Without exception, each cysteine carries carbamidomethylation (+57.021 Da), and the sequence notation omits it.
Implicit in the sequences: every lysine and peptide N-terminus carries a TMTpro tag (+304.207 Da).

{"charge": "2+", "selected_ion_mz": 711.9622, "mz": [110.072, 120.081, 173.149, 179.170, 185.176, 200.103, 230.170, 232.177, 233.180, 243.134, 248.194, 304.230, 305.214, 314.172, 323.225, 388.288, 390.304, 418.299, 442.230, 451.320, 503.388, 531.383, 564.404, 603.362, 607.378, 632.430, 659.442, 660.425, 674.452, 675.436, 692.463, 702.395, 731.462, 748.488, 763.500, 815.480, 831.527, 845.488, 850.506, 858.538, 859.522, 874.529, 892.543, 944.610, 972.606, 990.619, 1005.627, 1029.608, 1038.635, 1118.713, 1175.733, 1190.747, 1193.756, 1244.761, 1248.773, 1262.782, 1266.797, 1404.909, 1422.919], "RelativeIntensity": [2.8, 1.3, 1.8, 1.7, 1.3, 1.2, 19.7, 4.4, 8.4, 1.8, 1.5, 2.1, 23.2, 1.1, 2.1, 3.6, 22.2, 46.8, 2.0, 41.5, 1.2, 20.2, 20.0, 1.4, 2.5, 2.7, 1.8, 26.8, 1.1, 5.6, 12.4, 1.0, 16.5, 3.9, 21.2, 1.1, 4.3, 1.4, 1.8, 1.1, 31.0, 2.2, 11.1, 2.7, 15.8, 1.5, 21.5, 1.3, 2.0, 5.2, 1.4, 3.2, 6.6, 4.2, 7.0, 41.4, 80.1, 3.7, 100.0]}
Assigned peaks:
precursor 1422.919
b1 418.299
y1 451.320
b5 859.522
b3 660.425
intact tag 305.214
a1 390.304
y6 1005.627
y4 763.500
b2 531.383
y2 564.404
b4 731.462
b6 972.606
y3 692.463
y5 892.543
y3-NH3 675.436
a5 831.527
a6 944.610
a3 632.430
int(LQ(+0.98)AQ) 442.230
int(LQ(+0.98)) 243.134
int(AQ) 200.103
a2 503.388
y3-H2O 674.452
int(LQ(+0.98)A) 314.172
Sequences that fit:
  ILQ(+0.98)AQIK (99%)
Formula: C53[13C]14H117N11[15N]4O17 | Monoisotopic mass: 1421.9103 Da | Share of listed intensity explained: 67% | Bond coverage: 6 of 6 | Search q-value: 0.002 | From protein: Myosin heavy chain, cardiac muscle isoform isoform X3 (LOC103050634, A0A9F2QWV4) | Position in protein: 1735-1741 | Measured neutral mass: 1421.910 Da

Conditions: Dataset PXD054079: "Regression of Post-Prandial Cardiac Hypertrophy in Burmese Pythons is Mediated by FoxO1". The sample originates from Python bivittatus. Conditions of this sample: material: heart ventricle tissue; mixed: pooled feeding timepoints (TMT multiplex). Enzyme: trypsin. Which instrument? Q Exactive HF-X. Fragments with a clear isotope pattern were recalculated as singly charged ions.